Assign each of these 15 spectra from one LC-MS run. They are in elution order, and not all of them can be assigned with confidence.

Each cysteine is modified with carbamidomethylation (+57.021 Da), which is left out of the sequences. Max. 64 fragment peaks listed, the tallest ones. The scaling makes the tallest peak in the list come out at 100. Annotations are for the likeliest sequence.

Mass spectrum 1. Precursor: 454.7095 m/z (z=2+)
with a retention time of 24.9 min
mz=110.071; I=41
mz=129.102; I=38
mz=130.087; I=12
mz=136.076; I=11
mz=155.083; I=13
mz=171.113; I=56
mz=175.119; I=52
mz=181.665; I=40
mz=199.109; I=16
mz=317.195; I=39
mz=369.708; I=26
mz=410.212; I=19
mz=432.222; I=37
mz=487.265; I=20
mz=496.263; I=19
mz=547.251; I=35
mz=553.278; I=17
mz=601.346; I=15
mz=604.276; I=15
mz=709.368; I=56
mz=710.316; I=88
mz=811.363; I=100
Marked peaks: y1 +R at 175.119, y3 +AA at 317.195, y4 +D at 432.222, y5 +D at 547.251, y6 +Y at 710.316, y7 +T at 811.363, b2 +PT at 199.109, a2 at 171.113, imm Y at 136.076
Shortlist:
- PTYDDAAR: 99%
Bond coverage: 6 of 7 | Stretches of unproven order: none

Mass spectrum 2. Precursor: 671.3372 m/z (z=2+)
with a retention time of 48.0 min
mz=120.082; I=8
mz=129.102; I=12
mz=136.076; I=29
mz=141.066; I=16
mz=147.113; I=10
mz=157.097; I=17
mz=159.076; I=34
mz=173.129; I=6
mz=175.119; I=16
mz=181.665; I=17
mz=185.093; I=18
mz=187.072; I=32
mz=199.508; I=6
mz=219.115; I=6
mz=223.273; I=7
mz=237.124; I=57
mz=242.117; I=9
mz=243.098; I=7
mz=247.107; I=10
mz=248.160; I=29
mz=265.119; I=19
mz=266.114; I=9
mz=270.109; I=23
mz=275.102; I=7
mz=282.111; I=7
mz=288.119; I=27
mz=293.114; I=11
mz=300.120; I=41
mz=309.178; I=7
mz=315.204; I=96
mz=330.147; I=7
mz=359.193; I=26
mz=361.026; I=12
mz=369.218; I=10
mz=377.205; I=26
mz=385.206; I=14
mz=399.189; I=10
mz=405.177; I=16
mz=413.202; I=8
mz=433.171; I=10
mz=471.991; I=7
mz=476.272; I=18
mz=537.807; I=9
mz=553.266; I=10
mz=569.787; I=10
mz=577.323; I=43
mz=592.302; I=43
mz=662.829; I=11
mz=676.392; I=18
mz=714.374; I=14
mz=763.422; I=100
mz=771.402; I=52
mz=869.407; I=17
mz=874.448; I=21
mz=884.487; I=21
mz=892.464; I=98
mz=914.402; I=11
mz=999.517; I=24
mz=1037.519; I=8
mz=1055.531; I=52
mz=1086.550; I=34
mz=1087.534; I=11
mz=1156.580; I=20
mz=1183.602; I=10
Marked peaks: y1 +K at 147.113, y3 +PA at 315.204, y7 at 714.374, y8 +G at 771.402, y9 +L at 884.487, y10 +D at 999.517, y11 +S at 1086.550, y12 +P at 1183.602, y12++ at 592.302, b2 +GT at 159.076, y1-H2O at 129.102, y8-H2O++ at 377.205, b2-H2O at 141.066, b6-H2O at 553.266, p-NH3++ at 662.829, internal PSD-H2O at 282.111, internal PSD at 300.120, internal PSDL at 413.202
Shortlist:
- GTPSDLGGDNIPAK: 99%
Bond coverage: 8 of 13 | Stretches of unproven order: G1-T2, G8-I11, P12-A13

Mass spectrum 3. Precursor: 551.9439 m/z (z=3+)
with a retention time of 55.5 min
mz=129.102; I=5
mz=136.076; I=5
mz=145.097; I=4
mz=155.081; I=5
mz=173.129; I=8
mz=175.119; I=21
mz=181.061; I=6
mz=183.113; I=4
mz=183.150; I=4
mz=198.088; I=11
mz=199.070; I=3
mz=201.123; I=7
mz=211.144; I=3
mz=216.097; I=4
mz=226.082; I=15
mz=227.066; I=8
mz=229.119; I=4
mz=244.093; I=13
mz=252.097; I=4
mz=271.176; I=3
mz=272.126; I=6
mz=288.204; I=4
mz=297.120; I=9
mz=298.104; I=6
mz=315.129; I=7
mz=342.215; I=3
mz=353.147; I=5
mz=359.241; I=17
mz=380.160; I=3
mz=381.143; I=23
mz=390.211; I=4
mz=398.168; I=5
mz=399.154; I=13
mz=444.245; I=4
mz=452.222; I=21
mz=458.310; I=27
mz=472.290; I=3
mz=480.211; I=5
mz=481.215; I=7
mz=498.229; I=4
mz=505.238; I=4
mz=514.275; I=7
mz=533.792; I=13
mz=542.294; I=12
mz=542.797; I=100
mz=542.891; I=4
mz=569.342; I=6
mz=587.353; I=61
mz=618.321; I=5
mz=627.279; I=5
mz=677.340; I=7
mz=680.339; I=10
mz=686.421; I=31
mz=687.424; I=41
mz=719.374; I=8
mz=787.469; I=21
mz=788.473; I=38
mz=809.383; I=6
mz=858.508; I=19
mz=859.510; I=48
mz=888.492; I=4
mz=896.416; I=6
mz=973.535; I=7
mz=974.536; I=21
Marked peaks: y1 +R at 175.119, y3 +YN at 452.222, y5 +EV at 680.339, y6 +E at 809.383, y7 +S at 896.416, imm Y at 136.076
Shortlist:
- DKAIEVTSEEVYNR isolated at M+1: 60%

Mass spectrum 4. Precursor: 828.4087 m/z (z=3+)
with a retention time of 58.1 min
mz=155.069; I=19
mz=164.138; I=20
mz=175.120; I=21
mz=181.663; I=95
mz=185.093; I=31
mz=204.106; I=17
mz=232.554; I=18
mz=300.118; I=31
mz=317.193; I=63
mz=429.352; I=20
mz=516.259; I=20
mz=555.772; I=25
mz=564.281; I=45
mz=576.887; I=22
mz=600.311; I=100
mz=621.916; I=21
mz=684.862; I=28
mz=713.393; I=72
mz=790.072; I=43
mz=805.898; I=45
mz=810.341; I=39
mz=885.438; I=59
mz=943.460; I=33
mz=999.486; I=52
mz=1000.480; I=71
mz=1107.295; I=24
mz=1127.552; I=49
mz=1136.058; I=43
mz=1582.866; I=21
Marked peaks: y1 +R at 175.120, y3 +AA at 317.193, y6 +PAD at 600.311, y7 +L at 713.393, y9 +GD at 885.438, y10 +N at 999.486, b9 at 943.460, b11 +PS at 1127.552, b11++ at 564.281, y19-NH3++ at 1000.480, b11-NH3++ at 555.772, a2 at 185.093, internal PSD at 300.118
Shortlist:
- DPGPVSRPHPSDLQNGDLPADAAR isolated at M+1: 80%
- DPGPVSRPHPSDLQN(+0.98)GDLPADAAR: 10%
A deamidated peptide is hard to tell from a heavier isotope of the unmodified one.

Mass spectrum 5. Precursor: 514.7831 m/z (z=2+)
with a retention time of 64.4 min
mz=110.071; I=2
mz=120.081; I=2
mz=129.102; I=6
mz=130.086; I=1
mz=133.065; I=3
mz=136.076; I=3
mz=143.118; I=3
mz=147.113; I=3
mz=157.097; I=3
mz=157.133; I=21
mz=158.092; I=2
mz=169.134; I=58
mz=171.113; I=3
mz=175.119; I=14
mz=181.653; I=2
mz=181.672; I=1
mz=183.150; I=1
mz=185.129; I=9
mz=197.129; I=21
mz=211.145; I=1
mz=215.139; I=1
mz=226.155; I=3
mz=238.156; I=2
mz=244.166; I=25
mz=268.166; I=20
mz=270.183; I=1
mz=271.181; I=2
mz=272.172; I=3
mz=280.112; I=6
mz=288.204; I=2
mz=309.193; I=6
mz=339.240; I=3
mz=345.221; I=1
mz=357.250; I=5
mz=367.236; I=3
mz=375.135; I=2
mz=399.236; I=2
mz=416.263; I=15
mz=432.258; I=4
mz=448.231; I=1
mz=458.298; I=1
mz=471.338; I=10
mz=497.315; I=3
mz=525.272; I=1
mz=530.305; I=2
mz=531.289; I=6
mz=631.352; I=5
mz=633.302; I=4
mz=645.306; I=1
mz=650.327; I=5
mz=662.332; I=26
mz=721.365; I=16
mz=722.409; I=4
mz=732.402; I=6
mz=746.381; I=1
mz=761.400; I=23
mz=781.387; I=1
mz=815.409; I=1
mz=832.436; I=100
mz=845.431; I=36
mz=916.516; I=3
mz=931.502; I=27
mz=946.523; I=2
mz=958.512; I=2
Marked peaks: y1 +R at 175.119, y2 +L at 288.204, y3 +Q at 416.263, y4 +D at 531.289, y5 +M at 662.332, y6 +V at 761.400, y7 +A at 832.436, y8 +V at 931.502, b2 +PV at 197.129, b3 +A at 268.166, b4 +V at 367.236, y1-NH3 at 158.092, y3-NH3 at 399.236, y5-NH3 at 645.306, y7-NH3 at 815.409, a2 at 169.134, a4 at 339.240, internal VA-CO at 143.118, internal VA at 171.113, internal VAV at 270.183, internal MDQ at 375.135
Shortlist:
- PVAVMDQLR: 99%
Bond coverage: 8 of 8 | Stretches of unproven order: none

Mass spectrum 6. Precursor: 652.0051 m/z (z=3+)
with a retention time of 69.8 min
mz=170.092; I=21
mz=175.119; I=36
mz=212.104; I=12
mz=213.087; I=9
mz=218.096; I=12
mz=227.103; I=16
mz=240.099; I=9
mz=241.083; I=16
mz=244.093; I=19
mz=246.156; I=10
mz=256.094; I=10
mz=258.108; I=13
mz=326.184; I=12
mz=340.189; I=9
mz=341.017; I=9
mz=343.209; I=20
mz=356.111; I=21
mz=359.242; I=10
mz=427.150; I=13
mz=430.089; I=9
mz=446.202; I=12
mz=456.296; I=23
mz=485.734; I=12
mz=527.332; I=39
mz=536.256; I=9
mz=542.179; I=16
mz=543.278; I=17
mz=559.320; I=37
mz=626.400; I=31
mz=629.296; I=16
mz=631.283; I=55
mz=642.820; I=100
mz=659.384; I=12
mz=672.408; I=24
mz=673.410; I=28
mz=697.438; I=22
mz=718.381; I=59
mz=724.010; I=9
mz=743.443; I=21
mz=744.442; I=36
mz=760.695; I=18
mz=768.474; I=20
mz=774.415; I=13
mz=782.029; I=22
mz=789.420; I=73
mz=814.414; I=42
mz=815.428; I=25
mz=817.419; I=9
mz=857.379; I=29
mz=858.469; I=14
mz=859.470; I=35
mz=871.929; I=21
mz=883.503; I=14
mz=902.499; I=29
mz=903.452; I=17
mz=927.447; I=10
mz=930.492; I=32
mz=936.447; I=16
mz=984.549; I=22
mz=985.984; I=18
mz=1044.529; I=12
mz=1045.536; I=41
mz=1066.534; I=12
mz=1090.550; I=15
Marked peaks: y1 +R at 175.119, y2 +A at 246.156, y3 +P at 343.209, y4 +L at 456.296, y5 +A at 527.332, y6 +V at 626.400, y7 +A at 697.438, y8 +A at 768.474, y9 +D at 883.503, y10 +T at 984.549, b4 at 446.202, b6 +GQ at 631.283, b8 +PE at 857.379, b9++ +I at 485.734, b10++ +T at 536.256, b12++ +DA at 629.296, y3-NH3 at 326.184, internal DAA at 258.108, internal PEI at 340.189
Shortlist:
- RSSN(+0.98)GQPEITDAAVALPAR: 95%
Bond coverage: 13 of 18 | Stretches of unproven order: R1-N4, G5-Q6, P7-E8

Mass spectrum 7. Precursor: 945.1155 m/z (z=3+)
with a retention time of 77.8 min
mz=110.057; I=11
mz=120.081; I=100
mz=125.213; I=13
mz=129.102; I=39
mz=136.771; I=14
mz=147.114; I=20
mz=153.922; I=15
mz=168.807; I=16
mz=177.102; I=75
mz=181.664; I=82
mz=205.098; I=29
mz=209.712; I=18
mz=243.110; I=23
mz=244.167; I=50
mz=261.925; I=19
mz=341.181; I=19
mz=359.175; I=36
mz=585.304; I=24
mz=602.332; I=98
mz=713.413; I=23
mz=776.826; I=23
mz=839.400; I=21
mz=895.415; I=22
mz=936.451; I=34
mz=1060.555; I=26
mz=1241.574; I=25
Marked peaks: y1 +K at 147.114, y2 +P at 244.167, y5 +PFN at 602.332, y9 at 1060.555, b2 +GF at 205.098, b8 at 895.415, y1-H2O at 129.102, y3-NH3 at 341.181, y5-NH3 at 585.304, a2 at 177.102, internal PFN at 359.175, imm F at 120.081
Shortlist:
- GFFGSENRPSYSDTNLENSKPFNPK isolated at M+1: 90%
Bond coverage: 6 of 24 | Stretches of unproven order: G1-F2, F3-R8, P9-L16, E17-K20, P21-N23

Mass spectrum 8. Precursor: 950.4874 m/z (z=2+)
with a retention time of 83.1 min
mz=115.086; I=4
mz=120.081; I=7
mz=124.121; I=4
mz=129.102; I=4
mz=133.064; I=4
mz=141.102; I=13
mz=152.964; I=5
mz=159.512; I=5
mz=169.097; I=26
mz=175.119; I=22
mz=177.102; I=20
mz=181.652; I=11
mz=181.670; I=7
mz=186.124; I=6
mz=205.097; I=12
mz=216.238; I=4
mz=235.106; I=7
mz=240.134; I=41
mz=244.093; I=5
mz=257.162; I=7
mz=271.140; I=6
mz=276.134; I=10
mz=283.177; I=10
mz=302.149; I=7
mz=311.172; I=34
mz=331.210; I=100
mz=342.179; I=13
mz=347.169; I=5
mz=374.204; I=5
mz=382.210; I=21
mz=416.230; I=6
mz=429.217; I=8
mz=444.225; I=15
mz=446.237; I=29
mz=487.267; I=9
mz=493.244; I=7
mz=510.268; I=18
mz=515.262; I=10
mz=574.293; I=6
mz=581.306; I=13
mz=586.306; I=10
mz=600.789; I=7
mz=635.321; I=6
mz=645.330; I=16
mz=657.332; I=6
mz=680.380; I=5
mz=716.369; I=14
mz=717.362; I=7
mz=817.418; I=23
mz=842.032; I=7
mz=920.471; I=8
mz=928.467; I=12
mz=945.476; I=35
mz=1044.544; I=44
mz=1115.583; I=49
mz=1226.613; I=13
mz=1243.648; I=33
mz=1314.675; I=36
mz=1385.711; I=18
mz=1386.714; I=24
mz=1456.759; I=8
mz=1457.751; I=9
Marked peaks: y1 +R at 175.119, y3 +GV at 331.210, y4 +N(+0.98) at 446.237, y5 +Q at 574.293, y6 +A at 645.330, y7 +A at 716.369, y8 +T at 817.418, y9 +Q at 945.476, y10 +V at 1044.544, y11 +A at 1115.583, y12 +Q at 1243.648, y13 +A at 1314.675, y14 +A at 1385.711, y15 +A at 1456.759, b2 +GF at 205.097, b3 +A at 276.134, b5 +PA at 444.225, b6 +A at 515.262, b8 +AA at 657.332, y2-NH3 at 257.162, y12-NH3 at 1226.613, a2 at 177.102, a5 at 416.230, a6 at 487.267, internal AP-CO at 141.102, internal AP at 169.097, internal APA at 240.134, internal QN(+0.98) at 244.093, internal AAQ at 271.140, internal APAA at 311.172, internal AAAQ at 342.179, internal PAAAA at 382.210, internal PAAAAQ at 510.268, imm F at 120.081, y14 iso1 at 1386.714, y15 iso1 at 1457.751
Shortlist:
- GFAPAAAAQAVQTAAQN(+0.98)GVR: 99%
Bond coverage: 16 of 19 | Stretches of unproven order: G1-F2, P4-A5, G18-V19

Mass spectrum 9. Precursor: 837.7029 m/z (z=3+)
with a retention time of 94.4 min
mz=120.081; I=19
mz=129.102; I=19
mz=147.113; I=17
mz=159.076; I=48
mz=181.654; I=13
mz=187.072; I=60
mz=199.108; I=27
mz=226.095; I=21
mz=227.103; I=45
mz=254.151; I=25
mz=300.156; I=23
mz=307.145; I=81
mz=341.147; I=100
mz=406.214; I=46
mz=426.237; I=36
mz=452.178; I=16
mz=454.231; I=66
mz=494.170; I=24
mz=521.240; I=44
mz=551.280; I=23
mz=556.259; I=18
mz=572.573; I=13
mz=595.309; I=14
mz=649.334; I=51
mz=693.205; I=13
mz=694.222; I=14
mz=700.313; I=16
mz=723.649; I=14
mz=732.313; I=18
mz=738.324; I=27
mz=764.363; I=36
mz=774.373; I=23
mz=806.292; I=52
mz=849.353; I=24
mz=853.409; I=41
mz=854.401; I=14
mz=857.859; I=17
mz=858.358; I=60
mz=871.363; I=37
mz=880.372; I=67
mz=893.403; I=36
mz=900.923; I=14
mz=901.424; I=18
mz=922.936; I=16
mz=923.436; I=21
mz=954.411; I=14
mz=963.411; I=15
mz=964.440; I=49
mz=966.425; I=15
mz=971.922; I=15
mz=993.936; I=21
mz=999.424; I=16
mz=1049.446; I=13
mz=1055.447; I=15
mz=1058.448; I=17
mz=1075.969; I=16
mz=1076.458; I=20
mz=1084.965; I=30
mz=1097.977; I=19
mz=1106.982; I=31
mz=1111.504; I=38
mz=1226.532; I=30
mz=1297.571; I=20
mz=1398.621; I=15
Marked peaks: y1 +K at 147.113, y2 +C at 307.145, y3 +V at 406.214, y4 +D at 521.240, y5 +K at 649.334, y6 +D at 764.363, y7 +E at 893.403, y8 +A at 964.440, y9 +F at 1111.504, y9++ at 556.259, y10 +D at 1226.532, y11 +A at 1297.571, y12 +T at 1398.621, y15++ +PPL at 853.409, b2 +DA at 187.072, b3 +I at 300.156, b6 +PE(+52.91)N at 693.205, b7 +L at 806.292, y1-H2O at 129.102, y18-NH3++ at 1049.446, a2 at 159.076, internal PPLTAD at 595.309, imm F at 120.081
Shortlist:
- DAIPENLPPLTADFAEDKDVCK plus an iron(III) ion in place of three protons (+52.911 Da), site not determined: 90%

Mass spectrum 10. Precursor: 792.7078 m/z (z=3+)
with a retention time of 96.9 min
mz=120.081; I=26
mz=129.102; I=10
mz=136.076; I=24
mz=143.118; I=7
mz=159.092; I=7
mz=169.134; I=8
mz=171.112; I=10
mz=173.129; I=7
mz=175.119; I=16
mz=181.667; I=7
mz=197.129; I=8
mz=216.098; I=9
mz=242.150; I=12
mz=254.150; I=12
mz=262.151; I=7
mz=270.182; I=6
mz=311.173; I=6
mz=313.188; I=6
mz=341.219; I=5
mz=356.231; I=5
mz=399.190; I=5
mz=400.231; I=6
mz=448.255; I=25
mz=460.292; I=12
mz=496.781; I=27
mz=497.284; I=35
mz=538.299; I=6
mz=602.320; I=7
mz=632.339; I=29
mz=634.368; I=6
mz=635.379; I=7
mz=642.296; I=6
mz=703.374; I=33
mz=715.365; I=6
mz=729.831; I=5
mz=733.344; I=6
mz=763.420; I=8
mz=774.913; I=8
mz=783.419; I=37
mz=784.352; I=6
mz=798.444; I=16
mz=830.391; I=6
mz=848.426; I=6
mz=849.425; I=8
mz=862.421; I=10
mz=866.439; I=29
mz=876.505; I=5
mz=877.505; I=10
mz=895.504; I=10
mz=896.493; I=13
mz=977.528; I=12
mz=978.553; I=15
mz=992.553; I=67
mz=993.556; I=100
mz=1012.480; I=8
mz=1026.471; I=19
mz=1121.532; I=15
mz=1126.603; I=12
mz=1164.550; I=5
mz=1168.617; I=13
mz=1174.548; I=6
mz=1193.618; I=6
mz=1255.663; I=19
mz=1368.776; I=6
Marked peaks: y1 +R at 175.119, y2 +S at 262.151, y4 +VV at 460.292, y6 +GD at 632.339, y7 +A at 703.374, y8 +Y at 866.439, y9 +C at 1026.471, b3 +GVI at 270.182, b4 +A at 341.219, y8-H2O at 848.426, a2 at 129.102, internal IAAG at 313.188, imm F at 120.081, imm Y at 136.076, y8-H2O iso1 at 849.425
Shortlist:
- GVIAAGNTNFGAEFCYAGDVVSR isolated at M+1: 85%
Bond coverage: 9 of 22 | Stretches of unproven order: G1-I3, A5-F14, G18-D19

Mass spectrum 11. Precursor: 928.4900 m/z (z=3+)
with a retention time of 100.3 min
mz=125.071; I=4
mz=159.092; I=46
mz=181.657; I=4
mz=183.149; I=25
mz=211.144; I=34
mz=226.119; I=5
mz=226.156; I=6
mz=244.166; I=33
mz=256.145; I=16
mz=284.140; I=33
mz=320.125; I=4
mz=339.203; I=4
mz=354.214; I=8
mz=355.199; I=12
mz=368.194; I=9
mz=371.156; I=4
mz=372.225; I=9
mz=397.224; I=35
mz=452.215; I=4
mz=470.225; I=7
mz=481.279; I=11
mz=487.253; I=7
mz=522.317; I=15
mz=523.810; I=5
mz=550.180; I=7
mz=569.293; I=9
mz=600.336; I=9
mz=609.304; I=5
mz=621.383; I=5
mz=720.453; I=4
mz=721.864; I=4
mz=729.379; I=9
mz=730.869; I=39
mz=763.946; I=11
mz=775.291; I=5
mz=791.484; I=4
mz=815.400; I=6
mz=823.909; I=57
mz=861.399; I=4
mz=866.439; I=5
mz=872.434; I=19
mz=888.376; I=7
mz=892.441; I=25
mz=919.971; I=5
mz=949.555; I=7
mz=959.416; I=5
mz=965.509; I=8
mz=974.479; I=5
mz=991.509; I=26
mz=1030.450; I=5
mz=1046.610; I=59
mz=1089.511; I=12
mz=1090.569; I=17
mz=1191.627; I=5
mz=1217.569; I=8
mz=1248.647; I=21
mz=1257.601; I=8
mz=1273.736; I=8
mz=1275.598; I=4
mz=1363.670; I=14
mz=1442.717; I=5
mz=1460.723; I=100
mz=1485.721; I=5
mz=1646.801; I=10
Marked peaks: y4 at 522.317, y5 +V at 621.383, y6 +V at 720.453, y7 +A at 791.484, y9 +GT at 949.555, y10 +P at 1046.610, y10++ at 523.810, y12 +NL at 1273.736, y15++ +PGV at 763.946, b2 +TW(+31.99) at 320.125, b4 +DD at 550.180, b6 +PQ at 775.291, b7 +I at 888.376, b8 +A at 959.416, b9 +A at 1030.450, internal PQI at 339.203, internal NPGV at 368.194, internal PQIAA at 481.279, imm W at 159.092
Shortlist:
- TW(+31.99)DDPQIAALNPGVNLPGTAVVPLHR: 85%
Bond coverage: 14 of 25 | Stretches of unproven order: T1-W2, P5-Q6, L10-N11, P12-V14, N15-L16, G18-T19, P23-R26

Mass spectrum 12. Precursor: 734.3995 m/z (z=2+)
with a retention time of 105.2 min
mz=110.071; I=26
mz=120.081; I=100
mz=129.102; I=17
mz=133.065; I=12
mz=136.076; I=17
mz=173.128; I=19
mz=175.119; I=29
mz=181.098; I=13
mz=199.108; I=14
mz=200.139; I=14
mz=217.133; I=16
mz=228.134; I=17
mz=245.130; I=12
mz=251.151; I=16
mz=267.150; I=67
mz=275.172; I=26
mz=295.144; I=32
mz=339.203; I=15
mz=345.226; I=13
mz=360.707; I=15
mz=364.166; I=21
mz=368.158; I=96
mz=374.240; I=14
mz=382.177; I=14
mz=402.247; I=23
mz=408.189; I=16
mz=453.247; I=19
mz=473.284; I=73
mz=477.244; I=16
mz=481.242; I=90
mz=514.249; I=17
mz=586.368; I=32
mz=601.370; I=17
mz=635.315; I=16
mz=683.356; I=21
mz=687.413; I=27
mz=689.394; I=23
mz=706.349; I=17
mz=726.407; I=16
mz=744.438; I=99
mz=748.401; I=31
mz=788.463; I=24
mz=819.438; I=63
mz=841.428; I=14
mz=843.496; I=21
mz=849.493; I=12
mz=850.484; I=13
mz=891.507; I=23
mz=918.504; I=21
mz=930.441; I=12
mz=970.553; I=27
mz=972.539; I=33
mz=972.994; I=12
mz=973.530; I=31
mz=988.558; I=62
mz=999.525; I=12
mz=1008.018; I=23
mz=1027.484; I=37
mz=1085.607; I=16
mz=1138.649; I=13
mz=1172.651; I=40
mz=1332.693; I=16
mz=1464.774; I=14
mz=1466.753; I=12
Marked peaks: y3 +AGK at 275.172, y4 +V at 374.240, y6 +NL at 601.370, y8 +EI at 843.496, y9 +E at 972.539, y11 +SL at 1172.651, b2 +FF at 295.144, b3 +S at 382.177, y1-H2O at 129.102, b3-H2O at 364.166, a2 at 267.150, internal VAG at 228.134, imm F at 120.081
Shortlist:
- FFSLEEINLVAGK isolated at M+1: 99%
Bond coverage: 7 of 12 | Stretches of unproven order: E6-I7, N8-L9, A11-K13

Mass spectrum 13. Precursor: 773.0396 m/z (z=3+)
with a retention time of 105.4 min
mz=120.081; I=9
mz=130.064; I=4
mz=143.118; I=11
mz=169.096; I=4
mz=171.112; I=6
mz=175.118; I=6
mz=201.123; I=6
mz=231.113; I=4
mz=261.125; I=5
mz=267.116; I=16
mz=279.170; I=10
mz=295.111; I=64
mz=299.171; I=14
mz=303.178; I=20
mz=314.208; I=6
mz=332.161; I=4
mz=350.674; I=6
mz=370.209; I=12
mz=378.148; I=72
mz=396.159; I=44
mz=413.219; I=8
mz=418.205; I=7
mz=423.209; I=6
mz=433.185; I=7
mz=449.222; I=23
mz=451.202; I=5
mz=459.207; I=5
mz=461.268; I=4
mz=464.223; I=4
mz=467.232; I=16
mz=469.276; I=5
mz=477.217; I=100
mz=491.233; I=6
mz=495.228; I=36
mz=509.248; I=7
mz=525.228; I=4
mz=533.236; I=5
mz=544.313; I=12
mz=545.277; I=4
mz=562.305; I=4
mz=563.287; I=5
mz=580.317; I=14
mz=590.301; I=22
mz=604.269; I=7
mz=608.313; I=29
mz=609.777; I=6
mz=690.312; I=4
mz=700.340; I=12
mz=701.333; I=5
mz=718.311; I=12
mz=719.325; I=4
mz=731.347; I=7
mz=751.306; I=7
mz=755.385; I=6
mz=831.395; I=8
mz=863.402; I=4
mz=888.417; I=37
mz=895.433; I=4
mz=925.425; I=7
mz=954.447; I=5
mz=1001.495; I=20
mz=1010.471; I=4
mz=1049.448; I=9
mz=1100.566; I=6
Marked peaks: y1 +R at 175.118, y2 +Q at 303.178, y3 +D at 418.205, y4 +D at 533.236, y4++ at 267.116, y5 +A at 604.269, y6 +N at 718.311, y7 +L at 831.395, y8 +G at 888.417, y9 +I at 1001.495, y10 +V at 1100.566, b2 +AV at 171.112, b3 +Q at 299.171, b4 +A at 370.209, b5 +V at 469.276, b10 at 1049.448, a2 at 143.118
Shortlist:
- AVQAVLDEIGPAVIGLNADDQR plus an iron(III) ion in place of three protons (+52.911 Da), site not determined: 90%

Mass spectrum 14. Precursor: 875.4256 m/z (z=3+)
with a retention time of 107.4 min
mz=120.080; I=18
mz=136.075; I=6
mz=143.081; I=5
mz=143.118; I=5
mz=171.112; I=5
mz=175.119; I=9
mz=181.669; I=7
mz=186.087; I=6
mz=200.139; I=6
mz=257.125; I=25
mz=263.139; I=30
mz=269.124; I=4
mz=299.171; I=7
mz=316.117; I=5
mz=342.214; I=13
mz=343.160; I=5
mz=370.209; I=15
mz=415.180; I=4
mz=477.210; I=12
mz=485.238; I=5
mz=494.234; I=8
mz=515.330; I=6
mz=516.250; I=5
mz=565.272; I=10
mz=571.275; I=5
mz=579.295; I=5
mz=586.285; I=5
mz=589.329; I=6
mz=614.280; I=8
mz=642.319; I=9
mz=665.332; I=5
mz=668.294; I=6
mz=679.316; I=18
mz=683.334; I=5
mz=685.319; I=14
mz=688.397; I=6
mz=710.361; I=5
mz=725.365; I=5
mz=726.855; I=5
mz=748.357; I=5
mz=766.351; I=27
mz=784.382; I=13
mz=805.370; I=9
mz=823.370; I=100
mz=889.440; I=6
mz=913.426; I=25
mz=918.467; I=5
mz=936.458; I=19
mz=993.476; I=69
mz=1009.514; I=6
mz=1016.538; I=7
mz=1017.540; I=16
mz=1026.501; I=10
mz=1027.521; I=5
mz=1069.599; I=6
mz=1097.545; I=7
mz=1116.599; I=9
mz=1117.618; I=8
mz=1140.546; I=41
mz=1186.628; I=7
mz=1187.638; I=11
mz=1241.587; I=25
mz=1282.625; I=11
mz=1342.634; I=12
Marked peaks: y1 +R at 175.119, y3 +W(+31.99)T at 494.234, y4 +A at 565.272, y5 +N at 679.316, y6 +S at 766.351, y7 +G at 823.370, y8 +L at 936.458, y9 +G at 993.476, y10 +F at 1140.546, y11 +T at 1241.587, y12 +T at 1342.634, b2 +AA at 143.081, b3 +N at 257.125, b4 +I at 370.209, b5 +D at 485.238, b6 +E at 614.280, b7 +A at 685.319, b8 +V at 784.382, b9 +E at 913.426, b10 +I at 1026.501, b11 +A at 1097.545, b13 +NA at 1282.625, y3-NH3 at 477.210, b7-NH3 at 668.294, a4 at 342.214, a6 at 586.285, internal AV-CO at 143.118, internal AV at 171.112, internal AN at 186.087, internal ANI at 299.171, internal NID at 343.160, internal DEAV at 415.180, imm F at 120.080
Shortlist:
- AANIDEAVEIANATTFGLGSNAW(+31.99)TR: 90%
Bond coverage: 21 of 24 | Stretches of unproven order: N12-A13, W23-T24

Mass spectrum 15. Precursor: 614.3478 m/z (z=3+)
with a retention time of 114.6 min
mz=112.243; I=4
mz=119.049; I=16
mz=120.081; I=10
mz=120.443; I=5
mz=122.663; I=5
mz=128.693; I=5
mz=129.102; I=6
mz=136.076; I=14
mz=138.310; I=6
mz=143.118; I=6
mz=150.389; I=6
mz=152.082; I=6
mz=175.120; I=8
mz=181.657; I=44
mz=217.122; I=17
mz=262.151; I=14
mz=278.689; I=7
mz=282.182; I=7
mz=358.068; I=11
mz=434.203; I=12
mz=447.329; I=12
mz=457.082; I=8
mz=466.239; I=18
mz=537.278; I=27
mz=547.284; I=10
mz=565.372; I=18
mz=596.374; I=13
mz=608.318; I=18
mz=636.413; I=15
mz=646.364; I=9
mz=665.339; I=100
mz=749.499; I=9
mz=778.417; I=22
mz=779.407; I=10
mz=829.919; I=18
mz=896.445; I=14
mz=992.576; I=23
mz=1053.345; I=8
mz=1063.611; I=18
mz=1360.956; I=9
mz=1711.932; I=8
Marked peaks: y1 +R at 175.120, y3 +TW(+3.99) at 466.239, y4 +A at 537.278, y5 +A at 608.318, y6 +G at 665.339, y7 +L at 778.417, b3 +APL at 282.182, b6 +AVL at 565.372, b7 +A at 636.413, b8 +L at 749.499, b11 +GGE at 992.576, b12 +A at 1063.611, internal AATW(+3.99) at 434.203
Shortlist:
- APLAVLALGGEALGAATW(+3.99)R: 85%
Bond coverage: 11 of 18 | Stretches of unproven order: A1-L3, A4-L6, G9-E11, T17-W18

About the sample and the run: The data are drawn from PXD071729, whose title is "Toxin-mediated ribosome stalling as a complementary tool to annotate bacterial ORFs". The material is from Mycobacterium tuberculosis H37Rv. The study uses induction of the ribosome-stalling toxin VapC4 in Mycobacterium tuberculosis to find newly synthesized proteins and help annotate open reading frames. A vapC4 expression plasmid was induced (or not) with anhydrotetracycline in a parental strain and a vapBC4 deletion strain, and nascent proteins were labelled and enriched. Enzyme: trypsin. Analysis was carried out on Orbitrap Eclipse.